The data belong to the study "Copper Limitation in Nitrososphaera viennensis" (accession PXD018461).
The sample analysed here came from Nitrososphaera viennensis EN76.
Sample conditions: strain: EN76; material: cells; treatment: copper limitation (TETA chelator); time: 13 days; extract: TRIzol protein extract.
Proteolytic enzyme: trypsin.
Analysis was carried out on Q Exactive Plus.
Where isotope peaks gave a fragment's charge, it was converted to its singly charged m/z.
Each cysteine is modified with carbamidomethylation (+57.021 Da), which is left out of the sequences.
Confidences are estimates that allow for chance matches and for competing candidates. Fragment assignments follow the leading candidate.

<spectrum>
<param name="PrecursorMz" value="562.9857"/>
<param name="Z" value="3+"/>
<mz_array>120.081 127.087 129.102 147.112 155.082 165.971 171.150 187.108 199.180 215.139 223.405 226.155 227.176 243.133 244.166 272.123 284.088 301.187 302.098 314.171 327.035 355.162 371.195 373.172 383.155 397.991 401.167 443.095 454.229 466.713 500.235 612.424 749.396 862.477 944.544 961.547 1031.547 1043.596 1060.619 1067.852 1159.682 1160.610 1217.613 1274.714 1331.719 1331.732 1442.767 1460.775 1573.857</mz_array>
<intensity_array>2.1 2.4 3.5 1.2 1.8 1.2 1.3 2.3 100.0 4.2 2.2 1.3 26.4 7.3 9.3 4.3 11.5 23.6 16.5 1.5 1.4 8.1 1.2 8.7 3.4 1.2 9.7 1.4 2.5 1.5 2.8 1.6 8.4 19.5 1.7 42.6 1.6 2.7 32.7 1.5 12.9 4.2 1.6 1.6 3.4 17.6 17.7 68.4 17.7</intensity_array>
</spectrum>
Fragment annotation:
a2	199.180
y13	1460.775
y8	961.547
y9	1060.619
b2	227.176
y3	301.187
y7	862.477
y14	1573.857
y13-H2O	1442.767
y12	1331.732
internal EGD	302.098
y10	1159.682
internal EGD-H2O	284.088
internal EGDV	401.167
y2	244.166
y6	749.396
internal IE	243.133
internal GDV	272.123
internal IE-CO	215.139
y1-H2O	129.102
y9-NH3	1043.596
internal GP-CO	127.087
internal GP	155.082
y11	1274.714
internal DVV	314.171
y2-H2O	226.155
y1	147.112
internal GDVV	371.195
Best match: IIEGDVVVIRYEGPK - 0.99
Mods: none | Formula: C77H127N19O23 | Calculated monoisotopic mass: 1685.9352 Da | Matched intensity: 89% | Backbone bonds with an ion: 12 of 14 | Organism: Nitrososphaera viennensis | Order not shown by the fragments: R10-E12